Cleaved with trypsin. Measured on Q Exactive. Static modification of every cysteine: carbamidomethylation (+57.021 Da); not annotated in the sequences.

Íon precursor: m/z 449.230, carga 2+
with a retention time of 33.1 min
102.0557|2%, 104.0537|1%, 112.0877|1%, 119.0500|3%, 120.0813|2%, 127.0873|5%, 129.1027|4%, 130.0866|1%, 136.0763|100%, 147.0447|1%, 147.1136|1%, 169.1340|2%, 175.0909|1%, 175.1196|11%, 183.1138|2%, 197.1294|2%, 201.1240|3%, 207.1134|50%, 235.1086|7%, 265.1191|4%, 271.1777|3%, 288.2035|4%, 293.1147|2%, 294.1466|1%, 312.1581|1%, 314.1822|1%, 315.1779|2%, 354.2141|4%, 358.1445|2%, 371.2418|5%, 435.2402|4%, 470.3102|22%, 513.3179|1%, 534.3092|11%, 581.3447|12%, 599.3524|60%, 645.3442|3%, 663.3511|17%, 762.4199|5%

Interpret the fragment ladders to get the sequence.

For precursor m/z 449.230 and charge 2+: neutral mass 896.445 Da.

y ladder from the C-terminus, baseline water + proton = 19.018:
y1 175.1196: +156.1018 = R
y2 288.2035: +113.0839 = L/I
y3 435.2402: +147.0367 = M(+15.99)
y4 534.3092: +99.0690 = V
y5 663.3511: +129.0419 = E
Last y -> MH+ (whole peptide): 234.10 = a gap that could be A + Y, or F + S, or H + P

Result: [234.10]EVM[Oxidation]LR, incomplete where a mass is shown. L = Leu or Ile.

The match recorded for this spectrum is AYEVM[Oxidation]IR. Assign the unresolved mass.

Gap 234.10 -> AY (234.100)
Its calculated mass is 896.443 Da, and the precursor gives 896.445.

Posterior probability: 99%
Identified fragments: 102.0557 is imm(E), 104.0537 is imm(M), 112.0877 is imm(R-NH3), 136.0763 is imm(Y), 175.1196 is y1+, 207.1134 is a2+, 235.1086 is b2+, 265.1191 is internal-YE-CO, 271.1777 is y2-NH3+, 288.2035 is y2+, 293.1147 is internal-YE, 371.2418 is y3-CH4SO+, 435.2402 is y3+, 470.3102 is y4-CH4SO+, 534.3092 is y4+, 599.3524 is y5-CH4SO+, 645.3442 is y5-H2O+, 663.3511 is y5+, 762.4199 is y6-CH4SO+